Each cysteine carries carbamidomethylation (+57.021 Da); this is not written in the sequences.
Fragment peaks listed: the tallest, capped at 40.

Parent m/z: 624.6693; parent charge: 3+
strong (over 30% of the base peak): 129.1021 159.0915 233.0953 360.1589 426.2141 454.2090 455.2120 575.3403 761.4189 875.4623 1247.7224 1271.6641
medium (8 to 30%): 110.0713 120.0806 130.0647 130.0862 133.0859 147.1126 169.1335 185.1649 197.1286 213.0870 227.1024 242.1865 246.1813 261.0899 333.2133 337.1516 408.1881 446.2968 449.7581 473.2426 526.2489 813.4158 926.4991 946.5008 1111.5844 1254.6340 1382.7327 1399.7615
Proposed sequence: M[Dioxidation]PVIKPDIANWELSVK
Confidence in the match: probable
Modified residues: dioxidation on M1 | Molecular formula: C85H138N20O25S | Error: -0.1 ppm | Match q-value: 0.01 | Protein match: Propionyl-CoA carboxylase alpha chain, mitochondrial (PCCA, P05165) | Residues: 549-564 | Precursor neutral mass: 1870.986 Da | Order not shown by the fragments: M1-P2, P6-D7
Annotated peaks:
129.1021 → y1-H2O
130.0862 → y1-NH3
147.1126 → y1
159.0915 → immonium W
169.1335 → internal-PV-CO
197.1286 → internal-PV
213.0870 → internal-PD
233.0953 → a2
242.1865 → internal-IK
246.1813 → y2
261.0899 → b2
333.2133 → y3
360.1589 → b3
446.2968 → y4
473.2426 → b4
575.3403 → y5
761.4189 → y6
813.4158 → b7
875.4623 → y7
926.4991 → b8
946.5008 → y8
1111.5844 → b10
1254.6340 → y11-NH3
1271.6641 → y11
1382.7327 → y12-NH3
1399.7615 → y12

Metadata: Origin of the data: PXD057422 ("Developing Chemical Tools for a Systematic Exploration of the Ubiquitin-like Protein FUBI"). In terms of species, the sample is from Homo sapiens. Experimental condition: strain: HEK293T; material: cell lysate pulldown; extract: neutravidin affinity pulldown. Digest: trypsin. Analysis was carried out on Orbitrap Exploris 480. Fragment m/z values are singly charged equivalents where a charge could be assigned, and as recorded otherwise.